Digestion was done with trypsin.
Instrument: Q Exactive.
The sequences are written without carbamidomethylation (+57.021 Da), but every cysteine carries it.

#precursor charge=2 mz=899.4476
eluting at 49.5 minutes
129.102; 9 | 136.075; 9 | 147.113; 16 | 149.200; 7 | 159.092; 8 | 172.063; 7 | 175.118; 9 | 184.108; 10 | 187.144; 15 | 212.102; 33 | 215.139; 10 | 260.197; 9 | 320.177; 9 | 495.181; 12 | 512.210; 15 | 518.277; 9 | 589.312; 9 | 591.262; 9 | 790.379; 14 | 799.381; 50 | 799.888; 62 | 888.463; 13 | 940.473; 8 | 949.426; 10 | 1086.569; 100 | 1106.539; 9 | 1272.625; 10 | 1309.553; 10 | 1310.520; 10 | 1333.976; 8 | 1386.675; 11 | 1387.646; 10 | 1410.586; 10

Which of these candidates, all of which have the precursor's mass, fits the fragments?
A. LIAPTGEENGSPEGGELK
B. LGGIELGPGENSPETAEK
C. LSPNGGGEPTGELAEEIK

Answer: C
Tally of matched b and y ions: 2 for A, 1 for B and 9 for C.

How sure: 99%
Marked peaks: 1086.569 = y10, 799.888 = y16^2 M+1, 799.381 = y16^2, 212.102 = internal PN, 147.113 = y1, 512.210 = internal PNGGGE, 790.379 = y16-H2O^2, 888.463 = y8, 1386.675 = y14, 1272.625 = y12, 184.108 = internal PN-CO, 949.426 = b11-H2O, 129.102 = y1-H2O, 518.277 = y4, 589.312 = y5, 260.197 = y2